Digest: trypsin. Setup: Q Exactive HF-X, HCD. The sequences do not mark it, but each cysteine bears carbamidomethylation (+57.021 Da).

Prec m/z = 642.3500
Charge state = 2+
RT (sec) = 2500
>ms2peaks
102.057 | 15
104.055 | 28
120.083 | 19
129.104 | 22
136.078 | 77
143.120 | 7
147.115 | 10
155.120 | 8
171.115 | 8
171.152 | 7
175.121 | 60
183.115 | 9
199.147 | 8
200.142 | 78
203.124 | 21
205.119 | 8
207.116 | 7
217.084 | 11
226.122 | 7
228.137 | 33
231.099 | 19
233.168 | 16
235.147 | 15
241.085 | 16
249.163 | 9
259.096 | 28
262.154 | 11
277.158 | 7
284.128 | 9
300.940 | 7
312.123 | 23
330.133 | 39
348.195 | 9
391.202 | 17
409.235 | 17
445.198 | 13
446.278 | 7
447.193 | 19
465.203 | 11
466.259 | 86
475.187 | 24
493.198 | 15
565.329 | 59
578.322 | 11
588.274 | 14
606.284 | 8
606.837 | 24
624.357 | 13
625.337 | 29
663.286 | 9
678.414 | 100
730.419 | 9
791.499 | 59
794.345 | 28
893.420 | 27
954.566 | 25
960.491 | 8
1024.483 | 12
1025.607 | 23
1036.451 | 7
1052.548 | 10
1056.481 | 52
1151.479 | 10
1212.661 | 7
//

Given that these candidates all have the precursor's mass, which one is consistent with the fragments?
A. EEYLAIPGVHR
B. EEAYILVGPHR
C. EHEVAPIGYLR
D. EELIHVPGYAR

B. Matches (b and y ions) = 6 for A, 12 for B, 1 for C and 3 for D.

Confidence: very high
Fragment annotation: 175.12: y1+ | 409.24: y3+ | 466.26: y4+ | 565.33: y5+ | 678.41: y6+ | 791.50: y7+ | 954.57: y8+ | 1025.61: y9+ | 259.10: b2+ | 330.13: b3+ | 493.20: b4+ | 606.28: b5+ | 241.09: b2-H2O+ | 312.12: b3-H2O+ | 475.19: b4-H2O+ | 588.27: b5-H2O+ | 102.06: a1+ | 231.10: a2+ | 465.20: a4+ | 249.16: YI-CO internal | 277.16: YI internal | 348.20: AYI internal | 136.08: Y immonium
Probable co-eluting peptide: NIYVMTEEER (2+), giving 228.14: b2+ | 391.20: b3+ | 794.35: y6+ | 893.42: y7+ | 1056.48: y8+